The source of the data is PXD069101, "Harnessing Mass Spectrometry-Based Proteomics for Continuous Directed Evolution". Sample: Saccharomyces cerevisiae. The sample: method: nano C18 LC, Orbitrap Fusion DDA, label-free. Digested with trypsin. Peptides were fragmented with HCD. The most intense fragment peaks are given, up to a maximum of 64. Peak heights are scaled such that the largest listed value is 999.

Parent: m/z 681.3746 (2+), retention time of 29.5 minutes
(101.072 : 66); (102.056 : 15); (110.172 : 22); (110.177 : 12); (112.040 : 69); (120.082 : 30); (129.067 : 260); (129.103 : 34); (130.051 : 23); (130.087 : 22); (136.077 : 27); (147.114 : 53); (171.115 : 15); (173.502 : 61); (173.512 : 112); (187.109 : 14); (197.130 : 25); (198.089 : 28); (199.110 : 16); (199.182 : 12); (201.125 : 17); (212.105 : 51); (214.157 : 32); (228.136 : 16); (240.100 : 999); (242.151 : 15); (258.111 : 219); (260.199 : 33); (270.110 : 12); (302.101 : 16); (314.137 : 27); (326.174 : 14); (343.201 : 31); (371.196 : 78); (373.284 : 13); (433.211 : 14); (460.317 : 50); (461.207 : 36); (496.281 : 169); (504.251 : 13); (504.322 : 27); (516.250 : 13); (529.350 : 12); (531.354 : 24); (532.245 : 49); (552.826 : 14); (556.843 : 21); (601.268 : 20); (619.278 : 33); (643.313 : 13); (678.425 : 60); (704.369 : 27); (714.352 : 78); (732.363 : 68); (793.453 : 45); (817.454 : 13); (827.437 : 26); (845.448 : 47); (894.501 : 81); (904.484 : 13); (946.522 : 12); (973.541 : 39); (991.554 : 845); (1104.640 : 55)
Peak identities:
101.072 imm Q
102.056 a1
120.082 imm F
129.103 y1-18
130.051 b1
130.087 y1-17
147.114 y1
171.115 internal PT-28
199.110 internal PT
201.125 internal SL
214.157 internal QL-28
240.100 b2-18
242.151 internal QL
258.111 b2
260.199 y2
314.137 internal PTD
343.201 a3
371.196 b3
373.284 y3
460.317 y4
461.207 internal PTDF
496.281 y9^2
531.354 y5
532.245 internal PTDFA
552.826 y10^2
619.278 internal PTDFAS
678.425 y6
793.453 y7
894.501 y8
973.541 y9-18
991.554 y9
1104.640 y10
Leading candidate: [+42.0106]-SQLPTDFASLIK
Assignment confidence: very high, 99%
Mods: acetylation on the N-terminus
Chemical formula: C62H100N14O20
Bonds covered: 11 of 11
Protein match: m7GpppX diphosphatase (DCS1, Q06151)
Location: 2-13